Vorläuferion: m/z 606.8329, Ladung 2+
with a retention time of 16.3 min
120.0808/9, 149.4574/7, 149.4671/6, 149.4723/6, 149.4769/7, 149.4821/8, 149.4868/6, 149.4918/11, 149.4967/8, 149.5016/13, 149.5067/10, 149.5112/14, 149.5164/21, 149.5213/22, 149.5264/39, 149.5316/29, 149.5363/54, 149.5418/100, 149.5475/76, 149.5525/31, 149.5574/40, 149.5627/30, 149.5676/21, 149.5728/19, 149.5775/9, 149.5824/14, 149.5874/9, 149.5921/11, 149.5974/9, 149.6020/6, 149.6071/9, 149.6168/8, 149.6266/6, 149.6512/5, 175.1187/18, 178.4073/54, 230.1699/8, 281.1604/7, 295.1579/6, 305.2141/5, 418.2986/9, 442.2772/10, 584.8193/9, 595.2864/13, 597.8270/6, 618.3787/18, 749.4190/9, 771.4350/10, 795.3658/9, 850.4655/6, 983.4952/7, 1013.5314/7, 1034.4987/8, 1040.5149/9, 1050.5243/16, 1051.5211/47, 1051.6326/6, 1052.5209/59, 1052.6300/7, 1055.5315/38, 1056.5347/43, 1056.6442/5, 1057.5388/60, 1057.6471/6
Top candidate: [TMTpro]-LAEMTSTR
Certainty: highly likely
PTMs: a TMTpro tag on the N-terminus
Theoretical neutral mass: 1211.6505 Da
Explained intensity: 8%
From protein: Retinoblastoma-associated protein (RB1, P06400)
Protein's organism: Homo sapiens
Marked peaks:
* 175.1187 = y1 +R
* 595.2864 = y5
* 795.3658 = y7 +AE
* 418.2986 = b1 +[TMTpro]-L
* 618.3787 = b3 +AE
* 749.4190 = b4 +M
* 850.4655 = b5 +T
* 597.8270 = precursor-18^2+
* 305.2141 = intact tag

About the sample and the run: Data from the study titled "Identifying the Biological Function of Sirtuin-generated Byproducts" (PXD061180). In terms of species, the sample is from Homo sapiens. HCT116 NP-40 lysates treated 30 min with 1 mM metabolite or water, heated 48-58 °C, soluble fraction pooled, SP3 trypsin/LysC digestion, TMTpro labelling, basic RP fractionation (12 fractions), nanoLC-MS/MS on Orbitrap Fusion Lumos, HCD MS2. Conditions of this sample: strain: HCT116; material: cell lysate; extract: soluble fraction after 48-58 °C heat gradient; multiplexed treatments: water control, O-acetyl-ADP-ribose, ADP-ribose, nicotinamide, NAD, AMP (1 mM each). Digestion enzyme: trypsin. Peptides were fragmented with HCD and the spectra were recorded on Orbitrap Fusion Lumos.